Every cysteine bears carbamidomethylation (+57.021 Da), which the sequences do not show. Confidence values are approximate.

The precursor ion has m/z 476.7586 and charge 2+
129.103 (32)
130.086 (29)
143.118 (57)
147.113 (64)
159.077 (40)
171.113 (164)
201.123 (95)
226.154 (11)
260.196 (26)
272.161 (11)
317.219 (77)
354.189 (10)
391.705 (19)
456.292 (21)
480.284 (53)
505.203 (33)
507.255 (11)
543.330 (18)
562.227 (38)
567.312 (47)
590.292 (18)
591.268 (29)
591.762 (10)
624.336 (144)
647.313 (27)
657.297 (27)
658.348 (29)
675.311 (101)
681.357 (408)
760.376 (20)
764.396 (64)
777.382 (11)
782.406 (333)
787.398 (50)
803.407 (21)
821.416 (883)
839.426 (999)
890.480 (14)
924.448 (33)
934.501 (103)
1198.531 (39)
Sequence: IGTGGSYGIK [high]
Modified residues: none
Precursor error: +0.1 ppm
Share of listed intensity explained: 84%
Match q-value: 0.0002
Protein's organism: Trichoplusia ni
Neutral mass: 951.503 Da
Ion assignments:
129.103  y1-H2O
130.086  y1-NH3
143.118  a2
147.113  y1
159.077  int GT
171.113  b2
260.196  y2
272.161  b3
317.219  y3
391.705  y8^2+
480.284  y4
567.312  y5
624.336  y6
675.311  b8-H2O
681.357  y7
764.396  y8-H2O
782.406  y8
821.416  y9-H2O
839.426  y9

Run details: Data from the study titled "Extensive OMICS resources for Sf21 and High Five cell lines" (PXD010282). Species listed for the study: Spodoptera frugiperda and Trichoplusia ni. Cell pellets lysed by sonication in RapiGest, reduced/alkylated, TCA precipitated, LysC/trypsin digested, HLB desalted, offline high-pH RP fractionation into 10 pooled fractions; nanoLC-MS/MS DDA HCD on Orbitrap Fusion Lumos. Sample details: strain: High Five; material: cells; extract: tryptic peptides, high pH reversed-phase prefractionated; method: MaxQuant Andromeda peak list, HCD FTMS. The digest was prepared with trypsin. Note that fragments of known charge are reported as if singly charged.